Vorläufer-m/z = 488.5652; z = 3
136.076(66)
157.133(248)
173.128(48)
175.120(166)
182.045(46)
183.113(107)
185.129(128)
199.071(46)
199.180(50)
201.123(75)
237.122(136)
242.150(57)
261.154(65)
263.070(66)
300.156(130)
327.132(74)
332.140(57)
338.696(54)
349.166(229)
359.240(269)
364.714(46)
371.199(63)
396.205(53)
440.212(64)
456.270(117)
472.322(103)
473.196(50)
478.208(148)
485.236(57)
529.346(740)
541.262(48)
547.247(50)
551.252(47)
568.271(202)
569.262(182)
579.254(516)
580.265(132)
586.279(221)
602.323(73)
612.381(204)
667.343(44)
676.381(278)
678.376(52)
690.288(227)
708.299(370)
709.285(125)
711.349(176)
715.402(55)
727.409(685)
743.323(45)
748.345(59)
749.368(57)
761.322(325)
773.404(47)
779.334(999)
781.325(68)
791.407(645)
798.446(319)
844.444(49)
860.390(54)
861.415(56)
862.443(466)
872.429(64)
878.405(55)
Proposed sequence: AGLENTVAETEC[+71.0371]R
Estimated confidence: 90%
Modified residues: propionamide on C12
Elemental formula: C58H98N18O24S
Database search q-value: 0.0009
Observed mass: 1462.674 Da
Order not shown by the fragments: A1-L3
What each peak is:
175.120: y1
242.150: b3
300.156: int. GLE
332.140: y2-NH3
349.166: y2
478.208: y3
485.236: b5
547.247: y9^2
568.271: b6-H2O
569.262: b6-NH3
579.254: y4
586.279: b6
667.343: b7-H2O
690.288: y5-H2O
708.299: y5
761.322: y6-H2O
779.334: y6
860.390: y7-H2O
878.405: y7

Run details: The sample was obtained from Rattus norvegicus. For digestion, trypsin was used. Acquisition details: instrument Orbitrap Exploris 480, fragmentation HCD.